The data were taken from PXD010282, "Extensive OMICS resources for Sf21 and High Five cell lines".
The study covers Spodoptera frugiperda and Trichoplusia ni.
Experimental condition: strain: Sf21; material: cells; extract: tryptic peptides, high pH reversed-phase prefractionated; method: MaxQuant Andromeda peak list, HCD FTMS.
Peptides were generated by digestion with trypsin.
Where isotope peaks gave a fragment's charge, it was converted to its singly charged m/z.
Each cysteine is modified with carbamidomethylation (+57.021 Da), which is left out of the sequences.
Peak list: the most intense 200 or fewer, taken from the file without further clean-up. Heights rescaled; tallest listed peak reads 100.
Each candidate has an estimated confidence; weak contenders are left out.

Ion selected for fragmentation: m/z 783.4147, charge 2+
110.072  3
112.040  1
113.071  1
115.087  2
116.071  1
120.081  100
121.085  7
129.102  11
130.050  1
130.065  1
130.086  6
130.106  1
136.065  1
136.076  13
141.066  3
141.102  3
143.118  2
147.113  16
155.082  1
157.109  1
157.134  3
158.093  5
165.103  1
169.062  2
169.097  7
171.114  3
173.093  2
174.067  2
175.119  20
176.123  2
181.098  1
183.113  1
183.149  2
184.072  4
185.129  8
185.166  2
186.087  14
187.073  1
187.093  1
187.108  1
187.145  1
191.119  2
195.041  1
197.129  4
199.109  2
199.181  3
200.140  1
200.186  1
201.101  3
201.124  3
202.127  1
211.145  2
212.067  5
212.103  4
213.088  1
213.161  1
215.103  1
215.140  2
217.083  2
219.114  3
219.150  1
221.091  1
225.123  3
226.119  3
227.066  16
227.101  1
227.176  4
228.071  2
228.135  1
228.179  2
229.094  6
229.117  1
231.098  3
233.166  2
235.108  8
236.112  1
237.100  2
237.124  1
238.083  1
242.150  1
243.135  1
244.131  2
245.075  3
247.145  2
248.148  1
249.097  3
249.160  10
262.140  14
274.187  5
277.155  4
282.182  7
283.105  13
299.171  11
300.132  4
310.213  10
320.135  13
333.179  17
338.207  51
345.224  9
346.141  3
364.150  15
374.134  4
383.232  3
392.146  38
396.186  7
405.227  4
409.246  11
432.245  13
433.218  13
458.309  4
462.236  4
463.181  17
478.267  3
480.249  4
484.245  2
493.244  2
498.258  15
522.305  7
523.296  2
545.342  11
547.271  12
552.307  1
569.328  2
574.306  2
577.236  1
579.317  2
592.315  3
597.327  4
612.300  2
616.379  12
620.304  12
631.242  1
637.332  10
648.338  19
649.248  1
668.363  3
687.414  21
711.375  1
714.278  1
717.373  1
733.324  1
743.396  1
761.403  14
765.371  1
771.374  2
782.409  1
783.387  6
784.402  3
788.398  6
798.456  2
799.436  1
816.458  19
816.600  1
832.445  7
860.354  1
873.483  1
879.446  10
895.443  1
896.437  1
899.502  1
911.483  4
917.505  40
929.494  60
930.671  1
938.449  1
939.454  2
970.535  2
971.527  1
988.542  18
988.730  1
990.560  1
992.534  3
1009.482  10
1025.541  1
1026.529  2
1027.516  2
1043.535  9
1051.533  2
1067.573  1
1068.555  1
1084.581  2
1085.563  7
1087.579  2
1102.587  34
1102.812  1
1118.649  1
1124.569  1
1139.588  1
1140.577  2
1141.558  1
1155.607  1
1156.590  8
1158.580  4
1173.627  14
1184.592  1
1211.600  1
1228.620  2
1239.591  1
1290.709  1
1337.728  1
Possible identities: {"[Gln->pyro-Glu]-QLLANNPALTDVADK": 0.99}
Modifications: cyclisation to pyroglutamate on the N-terminus; Cleavages seen: 13 of 14; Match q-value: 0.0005; Residues the ladder does not order: L9-T10
Peak labels: b1 (112.040) | y1-H2O (129.102) | y1-NH3 (130.086) | y1 (147.113) | a2 (197.129) | b2 (225.123) | y2-H2O (244.131) | y2 (262.140) | int(PAL) (282.182) | int(LAN) (299.171) | int(ANN) (300.132) | a3 (310.213) | y3 (333.179) | b3 (338.207) | int(PALT) (383.232) | b4 (409.246) | y4 (432.245) | int(PALTD) (498.258) | b5 (523.296) | y5 (547.271) | int(PALTDV) (597.327) | b6-NH3 (620.304) | b6 (637.332) | y7-H2O (743.396) | y7 (761.403) | b8-NH3 (788.398) | y8 (832.445) | y9-H2O (911.483) | y9 (929.494) | y10-H2O (1025.541) | y10 (1043.535) | y12-NH3 (1211.600) | y12 (1228.620)